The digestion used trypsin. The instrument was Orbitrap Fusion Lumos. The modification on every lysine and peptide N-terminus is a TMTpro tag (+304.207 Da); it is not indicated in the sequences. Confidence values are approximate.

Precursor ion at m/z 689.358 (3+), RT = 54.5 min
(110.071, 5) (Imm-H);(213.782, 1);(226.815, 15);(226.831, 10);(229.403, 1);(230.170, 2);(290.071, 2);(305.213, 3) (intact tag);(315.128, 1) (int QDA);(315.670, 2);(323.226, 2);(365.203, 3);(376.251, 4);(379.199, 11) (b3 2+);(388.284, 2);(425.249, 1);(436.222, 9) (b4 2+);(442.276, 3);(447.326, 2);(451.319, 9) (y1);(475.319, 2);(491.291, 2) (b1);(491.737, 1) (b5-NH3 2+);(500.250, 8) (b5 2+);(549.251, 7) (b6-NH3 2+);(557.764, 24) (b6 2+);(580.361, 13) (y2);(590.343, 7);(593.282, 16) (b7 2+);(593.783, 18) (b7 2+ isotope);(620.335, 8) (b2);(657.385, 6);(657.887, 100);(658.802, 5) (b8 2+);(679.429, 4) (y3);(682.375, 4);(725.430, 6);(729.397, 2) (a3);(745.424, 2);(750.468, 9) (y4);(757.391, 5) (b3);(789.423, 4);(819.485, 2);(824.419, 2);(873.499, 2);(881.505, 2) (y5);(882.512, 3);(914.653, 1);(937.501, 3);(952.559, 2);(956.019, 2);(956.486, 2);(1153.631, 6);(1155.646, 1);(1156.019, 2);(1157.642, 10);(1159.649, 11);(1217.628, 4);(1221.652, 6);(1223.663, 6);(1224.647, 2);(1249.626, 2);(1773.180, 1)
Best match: WEHNQDAMAVEK (very high)
Elemental formula: C78[13C]14H142N20[15N]4O27S
Monoisotopic mass: 2065.0548 Da
Explained intensity: 39%
Bond coverage: 11 of 11
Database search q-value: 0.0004
Order not fixed by the main ion series: none
Another precursor seems to contribute: AVDSM(ox)IPIGR (2+, m/z 689.89): y4 442.276, b2 475.319, b3 590.343, y7 789.423, b6 937.501